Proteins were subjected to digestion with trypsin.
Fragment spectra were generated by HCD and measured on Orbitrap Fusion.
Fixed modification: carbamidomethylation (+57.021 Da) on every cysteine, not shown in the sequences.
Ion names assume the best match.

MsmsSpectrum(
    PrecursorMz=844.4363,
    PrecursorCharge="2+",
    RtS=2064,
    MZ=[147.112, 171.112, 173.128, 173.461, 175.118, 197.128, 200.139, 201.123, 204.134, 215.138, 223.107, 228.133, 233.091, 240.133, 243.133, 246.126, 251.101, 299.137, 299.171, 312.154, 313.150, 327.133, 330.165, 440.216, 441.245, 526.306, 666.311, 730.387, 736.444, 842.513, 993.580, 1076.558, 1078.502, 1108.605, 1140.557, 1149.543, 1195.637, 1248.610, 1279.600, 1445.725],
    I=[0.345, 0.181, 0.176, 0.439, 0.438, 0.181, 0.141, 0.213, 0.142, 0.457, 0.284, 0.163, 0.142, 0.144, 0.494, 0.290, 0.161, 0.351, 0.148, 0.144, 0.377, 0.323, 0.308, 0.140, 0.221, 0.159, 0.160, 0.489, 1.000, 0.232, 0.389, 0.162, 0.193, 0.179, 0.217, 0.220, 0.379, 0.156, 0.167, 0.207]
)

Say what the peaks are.
y1 +R 175.118, y4 +HTL 526.306, y6 +PL 736.444, y9 +GTV 993.580, y10 +D 1108.605, y11 +S 1195.637, y13 +SY 1445.725, b2 +IE 243.133, b3 +S 330.165, b3-H2O 312.154, a2 215.138

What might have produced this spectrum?
IESYSDGTVPLHTLR
Confidence: 0.99